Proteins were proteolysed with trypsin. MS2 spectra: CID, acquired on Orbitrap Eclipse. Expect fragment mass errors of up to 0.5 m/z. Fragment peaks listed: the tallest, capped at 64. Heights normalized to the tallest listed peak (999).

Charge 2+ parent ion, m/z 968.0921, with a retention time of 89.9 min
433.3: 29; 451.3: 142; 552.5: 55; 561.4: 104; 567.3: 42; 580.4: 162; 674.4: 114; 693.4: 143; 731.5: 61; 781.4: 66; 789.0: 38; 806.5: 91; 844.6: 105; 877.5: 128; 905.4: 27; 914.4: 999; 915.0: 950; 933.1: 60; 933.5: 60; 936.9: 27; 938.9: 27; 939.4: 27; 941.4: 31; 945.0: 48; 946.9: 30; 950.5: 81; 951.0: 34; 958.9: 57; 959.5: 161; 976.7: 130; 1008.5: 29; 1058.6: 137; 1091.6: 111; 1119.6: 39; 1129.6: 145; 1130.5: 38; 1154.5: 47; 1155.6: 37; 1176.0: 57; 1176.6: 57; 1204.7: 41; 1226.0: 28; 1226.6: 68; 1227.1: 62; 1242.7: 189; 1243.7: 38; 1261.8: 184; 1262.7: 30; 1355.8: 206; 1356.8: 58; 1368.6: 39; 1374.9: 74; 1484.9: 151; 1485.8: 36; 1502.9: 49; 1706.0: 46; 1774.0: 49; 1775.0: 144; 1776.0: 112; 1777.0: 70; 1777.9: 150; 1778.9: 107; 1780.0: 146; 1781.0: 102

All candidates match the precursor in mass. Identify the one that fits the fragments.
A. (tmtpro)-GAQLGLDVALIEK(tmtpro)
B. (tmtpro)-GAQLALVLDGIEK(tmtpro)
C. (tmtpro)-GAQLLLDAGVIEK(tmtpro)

Selected: A, (tmtpro)-GAQLGLDVALIEK(tmtpro). In terms of matched b and y ions, the counts are 22 for A, 12 for B and 12 for C.

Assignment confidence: secure
Peak identities:
1355.8 b11
1242.7 b10
1261.8 y9
580.4 y2
1484.9 b12
1129.6 b9
693.4 y3
451.3 y1
1058.6 b8
976.7 y6
877.5 y5
674.4 b4
1091.6 y7
844.6 b6
561.4 b3
806.5 y4
1374.9 y10
731.5 b5
1502.9 y11
1204.7 y8
1130.5 b9+i
1262.7 y9+i